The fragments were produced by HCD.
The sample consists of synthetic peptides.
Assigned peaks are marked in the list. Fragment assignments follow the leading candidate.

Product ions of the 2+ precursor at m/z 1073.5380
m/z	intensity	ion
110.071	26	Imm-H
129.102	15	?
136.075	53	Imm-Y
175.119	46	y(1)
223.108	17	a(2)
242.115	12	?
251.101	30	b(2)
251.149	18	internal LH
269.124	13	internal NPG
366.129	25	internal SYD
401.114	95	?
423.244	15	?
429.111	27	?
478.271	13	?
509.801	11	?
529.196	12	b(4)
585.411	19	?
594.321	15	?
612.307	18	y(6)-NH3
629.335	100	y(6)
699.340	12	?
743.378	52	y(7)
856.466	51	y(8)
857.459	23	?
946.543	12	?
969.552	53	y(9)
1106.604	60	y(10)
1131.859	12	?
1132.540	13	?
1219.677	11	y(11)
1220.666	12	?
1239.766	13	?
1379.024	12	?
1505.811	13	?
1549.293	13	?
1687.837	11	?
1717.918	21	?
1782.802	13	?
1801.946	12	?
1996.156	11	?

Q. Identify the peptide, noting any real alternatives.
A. YSYDLNGNLHLLNPGNSVR
P(correct): 0.99

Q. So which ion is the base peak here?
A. At m/z 629.335 the ion is y(6), which denotes the last 6 residues (PGNSVR), charge 1+.

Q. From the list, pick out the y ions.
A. y1, y6, y7, y8, y9, y10 and y11.